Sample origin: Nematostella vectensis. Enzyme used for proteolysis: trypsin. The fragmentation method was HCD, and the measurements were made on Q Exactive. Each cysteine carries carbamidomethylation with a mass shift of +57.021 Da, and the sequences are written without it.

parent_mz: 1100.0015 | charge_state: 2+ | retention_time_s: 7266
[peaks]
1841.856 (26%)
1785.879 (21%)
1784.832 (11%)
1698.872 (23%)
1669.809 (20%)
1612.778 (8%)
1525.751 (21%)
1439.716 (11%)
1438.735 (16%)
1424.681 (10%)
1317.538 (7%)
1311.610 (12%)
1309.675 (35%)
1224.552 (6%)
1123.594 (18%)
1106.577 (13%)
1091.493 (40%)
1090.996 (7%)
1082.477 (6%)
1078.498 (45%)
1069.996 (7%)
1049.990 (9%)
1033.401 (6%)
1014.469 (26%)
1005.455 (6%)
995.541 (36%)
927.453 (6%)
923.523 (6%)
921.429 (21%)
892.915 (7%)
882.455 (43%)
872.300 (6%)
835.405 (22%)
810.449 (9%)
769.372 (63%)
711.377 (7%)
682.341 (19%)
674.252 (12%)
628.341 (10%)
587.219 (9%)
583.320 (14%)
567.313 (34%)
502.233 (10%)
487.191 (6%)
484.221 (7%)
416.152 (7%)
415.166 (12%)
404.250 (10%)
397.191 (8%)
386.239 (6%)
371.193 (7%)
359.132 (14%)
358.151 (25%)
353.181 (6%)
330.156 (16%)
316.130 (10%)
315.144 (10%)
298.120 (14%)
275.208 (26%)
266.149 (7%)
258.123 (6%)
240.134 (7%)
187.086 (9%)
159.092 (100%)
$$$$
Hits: {"[+43.0058]-GAWGDGSSEWQLLSDYEKK": 0.85}
Modifications: carbamylation on the N-terminus | Theoretical neutral mass: 2197.9916 Da | Precursor error: -1.4 ppm | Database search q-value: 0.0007 | Protein: Uncharacterized protein (NEMVEDRAFT_v1g243450, A7S7W7) | Species: Nematostella vectensis | Precursor neutral mass: 2197.988 Da | Residues whose order the peaks leave open: S8-E9
Annotated peaks: 159.092 -> imm(W), 769.372 -> y6, 882.455 -> y7, 1091.493 -> precursor-17(2+), 995.541 -> y8, 1309.675 -> y10, 567.313 -> y4, 1841.856 -> y16, 275.208 -> y2, 1014.469 -> y17(2+), 358.151 -> b3, 835.405 -> y14(2+), 1525.751 -> y12, 921.429 -> y16(2+), 1669.809 -> y14, 682.341 -> y5, 1123.594 -> y9, 330.156 -> a3, 359.132 -> int. WGD, 298.120 -> int. EW-18, 1106.577 -> y9-17, 674.252 -> b7, 1784.832 -> y15, 315.144 -> int. WQ, 404.250 -> y3, 316.130 -> int. EW, 587.219 -> b6, 1049.990 -> y18(2+), 1612.778 -> y13, 1090.996 -> precursor-18(2+), 1317.538 -> b12, 892.915 -> y15(2+), 258.123 -> int. AW, 386.239 -> y3-18, 1005.455 -> y17-18(2+)